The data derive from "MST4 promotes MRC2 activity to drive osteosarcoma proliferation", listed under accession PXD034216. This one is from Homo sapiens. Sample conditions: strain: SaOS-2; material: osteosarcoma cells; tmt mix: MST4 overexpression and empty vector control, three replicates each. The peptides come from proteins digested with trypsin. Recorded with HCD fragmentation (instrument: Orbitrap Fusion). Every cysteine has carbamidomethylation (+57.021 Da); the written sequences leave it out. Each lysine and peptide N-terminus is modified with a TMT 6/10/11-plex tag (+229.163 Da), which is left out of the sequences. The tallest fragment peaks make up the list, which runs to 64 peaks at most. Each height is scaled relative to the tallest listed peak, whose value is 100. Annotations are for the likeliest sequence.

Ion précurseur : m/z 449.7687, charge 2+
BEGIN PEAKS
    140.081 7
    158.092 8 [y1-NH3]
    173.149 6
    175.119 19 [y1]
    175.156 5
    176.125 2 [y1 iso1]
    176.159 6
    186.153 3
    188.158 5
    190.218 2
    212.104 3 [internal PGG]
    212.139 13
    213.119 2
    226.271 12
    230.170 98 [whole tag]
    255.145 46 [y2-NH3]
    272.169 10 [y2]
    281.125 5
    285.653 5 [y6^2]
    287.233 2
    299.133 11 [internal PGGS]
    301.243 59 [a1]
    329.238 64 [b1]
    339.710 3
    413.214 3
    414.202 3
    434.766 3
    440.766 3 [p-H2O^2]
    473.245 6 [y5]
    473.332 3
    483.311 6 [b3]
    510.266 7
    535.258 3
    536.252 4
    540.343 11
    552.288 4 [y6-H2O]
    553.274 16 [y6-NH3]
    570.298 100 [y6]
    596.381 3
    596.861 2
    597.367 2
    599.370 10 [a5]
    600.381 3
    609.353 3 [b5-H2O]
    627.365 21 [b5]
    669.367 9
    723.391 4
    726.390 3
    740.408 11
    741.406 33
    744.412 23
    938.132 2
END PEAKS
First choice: VPGGSPR (near certain, 99%)
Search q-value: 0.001 | Measured neutral mass: 897.523 Da | Stretches of unproven order: G4-S5